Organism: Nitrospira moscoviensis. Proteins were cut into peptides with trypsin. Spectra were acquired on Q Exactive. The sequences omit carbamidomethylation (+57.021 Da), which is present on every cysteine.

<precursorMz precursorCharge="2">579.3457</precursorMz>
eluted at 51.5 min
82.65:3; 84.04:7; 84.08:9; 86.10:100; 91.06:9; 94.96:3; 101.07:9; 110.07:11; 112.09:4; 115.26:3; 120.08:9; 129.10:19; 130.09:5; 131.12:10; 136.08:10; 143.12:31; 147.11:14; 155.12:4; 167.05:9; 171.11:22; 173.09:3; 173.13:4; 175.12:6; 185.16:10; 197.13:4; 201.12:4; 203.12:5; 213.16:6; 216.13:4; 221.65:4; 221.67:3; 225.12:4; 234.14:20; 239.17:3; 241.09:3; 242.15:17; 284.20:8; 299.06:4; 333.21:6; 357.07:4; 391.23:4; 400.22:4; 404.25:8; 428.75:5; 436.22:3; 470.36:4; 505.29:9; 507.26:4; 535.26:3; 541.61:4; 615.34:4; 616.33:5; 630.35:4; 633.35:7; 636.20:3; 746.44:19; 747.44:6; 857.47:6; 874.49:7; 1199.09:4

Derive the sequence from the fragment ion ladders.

For the precursor at m/z 579.3457 in charge state 2+, the neutral mass is 1156.677 Da.

Take water plus a proton (19.018) as the start and read the y series from the C-terminus:
y1 147.11: +128.09 = K
y2 234.14: +87.03 = S
y3 333.21: +99.07 = V
y4 404.25: +71.04 = A
y5 505.29: +101.04 = T
y6 633.35: +128.06 = Q
y7 746.44: +113.09 = L/I
y8 874.49: +128.05 = Q
Between the last y ion and the whole peptide (MH+): 283.19 = an unassigned stretch

b fragments, read from the N-terminus, starting with one proton (1.007):
b2 171.11: +170.10 = a gap that fits A + V, or G + L/I (order open)
b3 284.20: +113.09 = L/I

The steps fix [170.10 Da]LQLQTAVSK, where a mass stands for residues that they leave open. L is written for L/I.

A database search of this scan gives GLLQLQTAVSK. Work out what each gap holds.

GL accounts for the 170.10 gap (calc. 170.106).
Its calculated mass is 1156.682 Da, and the precursor gives 1156.677.

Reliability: confident, 99%
Annotation:
- 84.04: imm Q-NH3
- 84.08: imm K-NH3
- 86.10: imm L/I
- 101.07: imm Q
- 129.10: y1-H2O
- 130.09: y1-NH3
- 143.12: a2
- 147.11: y1
- 171.11: b2
- 173.09: internal TA
- 216.13: y2-H2O
- 234.14: y2
- 242.15: internal LQ
- 284.20: b3
- 333.21: y3
- 400.22: internal QTAV
- 404.25: y4
- 428.75: y8-H2O++
- 505.29: y5
- 615.34: y6-H2O
- 616.33: y6-NH3
- 633.35: y6
- 746.44: y7
- 857.47: y8-NH3
- 874.49: y8